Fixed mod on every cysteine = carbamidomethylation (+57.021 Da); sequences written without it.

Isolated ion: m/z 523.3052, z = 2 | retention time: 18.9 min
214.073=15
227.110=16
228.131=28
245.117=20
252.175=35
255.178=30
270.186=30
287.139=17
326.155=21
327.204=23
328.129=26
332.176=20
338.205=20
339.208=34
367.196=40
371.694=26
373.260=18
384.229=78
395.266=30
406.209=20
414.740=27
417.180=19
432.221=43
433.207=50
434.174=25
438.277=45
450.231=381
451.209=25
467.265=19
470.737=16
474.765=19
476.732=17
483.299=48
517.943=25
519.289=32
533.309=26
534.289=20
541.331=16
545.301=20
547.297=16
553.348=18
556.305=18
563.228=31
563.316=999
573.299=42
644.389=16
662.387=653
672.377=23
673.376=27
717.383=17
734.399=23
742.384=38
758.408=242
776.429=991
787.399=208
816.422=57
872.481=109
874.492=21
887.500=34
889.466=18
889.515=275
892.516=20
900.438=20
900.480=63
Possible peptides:
1. GVINVITSSR - 0.99
Mods: none
Chemical formula: C44H80N14O15
Cleavages seen: 5 of 9
Residues the ladder does not order: G1-V2, T7-R10
Assigned peaks: {"y4": 450.231, "y5": 563.316, "y6": 662.387, "y7": 776.429, "y8": 889.515, "b3": 270.186, "b4": 384.229, "b5": 483.299, "y4-18": 432.221, "y4-17": 433.207, "y5-18": 545.301, "y7-18": 758.408, "y8-17": 872.481, "b3-18": 252.175, "b4-17": 367.196, "internal VIN": 327.204}

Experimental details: The sample was digested using trypsin. Run on timsTOF Pro.